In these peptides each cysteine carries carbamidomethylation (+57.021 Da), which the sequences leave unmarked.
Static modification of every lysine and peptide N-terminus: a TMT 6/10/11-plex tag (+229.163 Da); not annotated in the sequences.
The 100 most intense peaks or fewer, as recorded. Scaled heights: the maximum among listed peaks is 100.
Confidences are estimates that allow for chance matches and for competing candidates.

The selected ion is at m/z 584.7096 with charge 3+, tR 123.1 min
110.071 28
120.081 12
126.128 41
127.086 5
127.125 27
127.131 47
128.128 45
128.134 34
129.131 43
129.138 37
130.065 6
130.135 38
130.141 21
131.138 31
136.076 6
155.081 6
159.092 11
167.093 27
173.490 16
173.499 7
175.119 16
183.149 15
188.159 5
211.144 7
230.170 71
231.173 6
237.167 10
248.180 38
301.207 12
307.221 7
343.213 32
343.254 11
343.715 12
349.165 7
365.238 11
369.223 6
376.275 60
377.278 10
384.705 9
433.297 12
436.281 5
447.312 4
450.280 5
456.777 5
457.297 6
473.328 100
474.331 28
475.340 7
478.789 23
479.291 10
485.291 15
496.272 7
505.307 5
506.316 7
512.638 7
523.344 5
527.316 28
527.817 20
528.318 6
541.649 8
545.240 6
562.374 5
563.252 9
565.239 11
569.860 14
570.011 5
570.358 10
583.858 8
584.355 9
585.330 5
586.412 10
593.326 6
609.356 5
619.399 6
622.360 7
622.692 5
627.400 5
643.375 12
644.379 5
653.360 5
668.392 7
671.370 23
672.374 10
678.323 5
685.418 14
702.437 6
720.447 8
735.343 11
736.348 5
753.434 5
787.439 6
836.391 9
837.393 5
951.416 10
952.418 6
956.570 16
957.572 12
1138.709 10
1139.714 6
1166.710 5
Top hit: RLADLTGPIIPK
P(correct): 99%
Modified residues: only the fixed ones
Theoretical neutral mass: 1751.1075 Da
Precursor mass error: -0.3 ppm
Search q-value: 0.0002
Protein: Tropomodulin-1 (TMOD1, A0A4X1UDZ5)
Residues: 343-354
Species: Sus scrofa
Measured neutral mass: 1751.107 Da
Ions assigned: reporter = 126.128, reporter = 127.125, reporter = 127.131, reporter = 128.128, reporter = 128.134, reporter = 129.131, reporter = 129.138, reporter = 130.135, reporter = 130.141, reporter = 131.138, whole tag = 230.170, whole tag isotope = 231.173, y2^2+ = 237.167, b4^2+ = 343.213, b4^2+ isotope = 343.715, y1 = 376.275, y1 isotope = 377.278, b6^2+ = 450.280, y2 = 473.328, y2 isotope = 474.331, b7^2+ = 478.789, b7^2+ isotope = 479.291, b8^2+ = 527.316, b8^2+ isotope = 527.817, b8^2+ 2nd isotope = 528.318, y3 = 586.412, b4-NH3 = 668.392, b4 = 685.418, b7 = 956.570, b7 isotope = 957.572, a9 = 1138.709, a9 isotope = 1139.714, b9 = 1166.710

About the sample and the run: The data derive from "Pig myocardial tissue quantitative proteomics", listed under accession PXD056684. The biological material was derived from Sus scrofa domesticus. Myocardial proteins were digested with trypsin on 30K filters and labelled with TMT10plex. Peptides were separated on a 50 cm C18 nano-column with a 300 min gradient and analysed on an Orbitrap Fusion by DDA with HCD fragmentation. Conditions of this sample: strain: Large White; material: myocardial tissue. Protein digestion was performed with trypsin. The measurements used Orbitrap Fusion as the mass spectrometer and HCD for fragmentation.